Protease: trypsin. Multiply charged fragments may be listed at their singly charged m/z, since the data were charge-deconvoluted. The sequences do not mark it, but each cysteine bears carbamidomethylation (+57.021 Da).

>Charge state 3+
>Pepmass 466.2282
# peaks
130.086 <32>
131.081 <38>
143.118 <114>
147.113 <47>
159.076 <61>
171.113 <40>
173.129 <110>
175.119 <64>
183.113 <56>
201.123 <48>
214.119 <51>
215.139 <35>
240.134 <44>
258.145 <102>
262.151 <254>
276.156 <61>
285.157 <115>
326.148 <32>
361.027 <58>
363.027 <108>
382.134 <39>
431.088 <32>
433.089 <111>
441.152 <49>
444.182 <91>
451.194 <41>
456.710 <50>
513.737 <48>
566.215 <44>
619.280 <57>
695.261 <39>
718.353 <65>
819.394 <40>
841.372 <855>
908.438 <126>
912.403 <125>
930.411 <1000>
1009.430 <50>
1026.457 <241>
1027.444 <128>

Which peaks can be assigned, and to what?
y1 +K (147.11), y2 +E (276.16), y7 (841.37), y8 +A (912.40), y8++ (456.71), y9 +N (1026.46), y9++ (513.74), b2 +IS (201.12), y1-NH3 (130.09), y2-H2O (258.15), y9-NH3 (1009.43), b2-H2O (183.11), a2 (173.13), internal AVN (285.16), internal HED (382.13), internal PSHE (451.19), internal PSHEDE (695.26)

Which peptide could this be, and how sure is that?
* ISAVNAPSHEDEK, probability 0.99

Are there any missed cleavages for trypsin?
No missed sites.

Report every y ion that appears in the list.
y1, y2, y7, y8 and y9.

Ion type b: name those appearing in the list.
b2.